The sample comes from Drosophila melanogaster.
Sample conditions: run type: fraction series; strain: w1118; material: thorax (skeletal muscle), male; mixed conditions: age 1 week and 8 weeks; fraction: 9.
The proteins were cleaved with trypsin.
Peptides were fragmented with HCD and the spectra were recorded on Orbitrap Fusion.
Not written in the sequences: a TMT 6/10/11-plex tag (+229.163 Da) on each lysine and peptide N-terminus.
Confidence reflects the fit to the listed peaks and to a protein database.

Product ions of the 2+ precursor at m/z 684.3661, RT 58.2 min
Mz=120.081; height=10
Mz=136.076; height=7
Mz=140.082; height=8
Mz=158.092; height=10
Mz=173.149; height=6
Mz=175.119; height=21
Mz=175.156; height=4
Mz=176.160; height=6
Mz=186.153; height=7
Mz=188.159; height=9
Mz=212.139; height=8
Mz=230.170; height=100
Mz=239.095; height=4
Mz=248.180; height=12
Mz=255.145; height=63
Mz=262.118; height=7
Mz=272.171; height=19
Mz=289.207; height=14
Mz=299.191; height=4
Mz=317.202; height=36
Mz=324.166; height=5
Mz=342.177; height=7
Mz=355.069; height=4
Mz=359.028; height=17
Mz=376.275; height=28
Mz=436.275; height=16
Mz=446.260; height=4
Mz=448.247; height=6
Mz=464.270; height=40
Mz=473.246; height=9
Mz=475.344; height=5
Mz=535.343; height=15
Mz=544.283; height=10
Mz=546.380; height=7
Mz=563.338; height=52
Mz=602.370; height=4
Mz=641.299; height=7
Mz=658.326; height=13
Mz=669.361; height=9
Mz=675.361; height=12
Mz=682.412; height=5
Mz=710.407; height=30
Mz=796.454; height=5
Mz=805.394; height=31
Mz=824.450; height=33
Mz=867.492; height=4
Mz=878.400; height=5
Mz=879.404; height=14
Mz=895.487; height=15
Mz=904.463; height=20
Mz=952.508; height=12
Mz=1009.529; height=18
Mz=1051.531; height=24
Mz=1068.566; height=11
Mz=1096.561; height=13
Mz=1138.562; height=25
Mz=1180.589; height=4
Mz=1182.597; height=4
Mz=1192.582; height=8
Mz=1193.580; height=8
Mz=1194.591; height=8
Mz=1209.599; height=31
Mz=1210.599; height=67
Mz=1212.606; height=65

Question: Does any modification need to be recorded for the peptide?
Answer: No modification to report.

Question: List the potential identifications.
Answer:
* SFVFNAGGSPR, 99%

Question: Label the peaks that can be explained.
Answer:
Imm-F: 120.08
y1-17: 158.09
y1: 175.12
tag ion: 230.17
y2-17: 255.15
int. FN: 262.12
y2: 272.17
a1: 289.21
b1: 317.20
y3-17: 342.18
a2: 436.28
b2-18: 446.26
b2: 464.27
y5: 473.25
a3: 535.34
y6: 544.28
b3: 563.34
y7-17: 641.30
y7: 658.33
p-18^2+: 675.36
a4: 682.41
b4: 710.41
a5: 796.45
y8: 805.39
b5: 824.45
a6: 867.49
b6: 895.49
y9: 904.46
b7: 952.51
b8: 1009.53
y10: 1051.53
a9: 1068.57
b9: 1096.56